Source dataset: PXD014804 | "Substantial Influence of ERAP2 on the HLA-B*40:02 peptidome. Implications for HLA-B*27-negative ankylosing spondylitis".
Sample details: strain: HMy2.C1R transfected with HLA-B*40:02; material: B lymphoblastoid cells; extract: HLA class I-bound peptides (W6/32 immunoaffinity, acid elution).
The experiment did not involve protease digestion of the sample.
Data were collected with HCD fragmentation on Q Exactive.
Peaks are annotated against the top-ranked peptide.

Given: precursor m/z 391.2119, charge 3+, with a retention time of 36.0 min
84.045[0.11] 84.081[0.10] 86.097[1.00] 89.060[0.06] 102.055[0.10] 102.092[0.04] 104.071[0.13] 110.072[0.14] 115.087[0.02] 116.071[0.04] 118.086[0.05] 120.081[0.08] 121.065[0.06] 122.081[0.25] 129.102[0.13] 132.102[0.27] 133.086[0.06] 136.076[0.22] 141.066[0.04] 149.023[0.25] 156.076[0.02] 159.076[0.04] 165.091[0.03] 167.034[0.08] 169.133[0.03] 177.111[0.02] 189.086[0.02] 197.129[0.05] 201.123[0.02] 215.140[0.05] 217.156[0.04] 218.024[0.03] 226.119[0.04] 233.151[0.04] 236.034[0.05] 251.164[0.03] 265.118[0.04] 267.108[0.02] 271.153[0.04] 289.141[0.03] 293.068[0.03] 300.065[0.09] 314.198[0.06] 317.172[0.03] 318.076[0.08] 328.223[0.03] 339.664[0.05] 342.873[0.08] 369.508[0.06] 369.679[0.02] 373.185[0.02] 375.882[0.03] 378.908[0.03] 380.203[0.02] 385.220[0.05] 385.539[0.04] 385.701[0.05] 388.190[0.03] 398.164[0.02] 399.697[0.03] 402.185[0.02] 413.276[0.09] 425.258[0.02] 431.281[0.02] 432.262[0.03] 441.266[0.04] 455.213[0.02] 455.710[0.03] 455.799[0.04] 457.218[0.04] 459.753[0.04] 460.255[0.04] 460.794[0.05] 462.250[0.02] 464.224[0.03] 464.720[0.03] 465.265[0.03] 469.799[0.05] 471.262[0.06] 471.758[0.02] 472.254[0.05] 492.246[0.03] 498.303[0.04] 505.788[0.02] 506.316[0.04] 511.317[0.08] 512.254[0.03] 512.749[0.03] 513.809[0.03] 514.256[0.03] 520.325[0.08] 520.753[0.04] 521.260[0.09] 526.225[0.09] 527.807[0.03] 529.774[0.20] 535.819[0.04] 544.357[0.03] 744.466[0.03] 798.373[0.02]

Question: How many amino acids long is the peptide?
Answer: Peptide length = 9 residues.

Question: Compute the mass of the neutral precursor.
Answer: 1170.614 Da. Working: subtract the proton mass 1.00728 from the m/z, then multiply by 3.

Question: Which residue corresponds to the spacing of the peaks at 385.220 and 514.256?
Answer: The distance between the peaks is 129.036, which fits the residue mass of glutamate (E), 129.043.

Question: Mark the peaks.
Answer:
m/z 132.102: y1 +L
m/z 472.254: y7^2+
m/z 529.774: y8^2+ +D
m/z 385.220: b3 +IDR
m/z 514.256: b4 +E
m/z 399.697: b6^2+ +FH
m/z 385.701: y6-17^2+
m/z 521.260: y8-17^2+
m/z 512.254: b8-17^2+
m/z 201.123: a2
m/z 385.539: precursor-17^3+
m/z 380.203: internal HNK
m/z 84.045: imm. E-18
m/z 84.081: imm. K-17
m/z 86.097: imm. L/I
m/z 102.055: imm. E
m/z 110.072: imm. H
m/z 120.081: imm. F

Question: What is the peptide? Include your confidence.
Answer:
1) IDREFHNKL: fairly high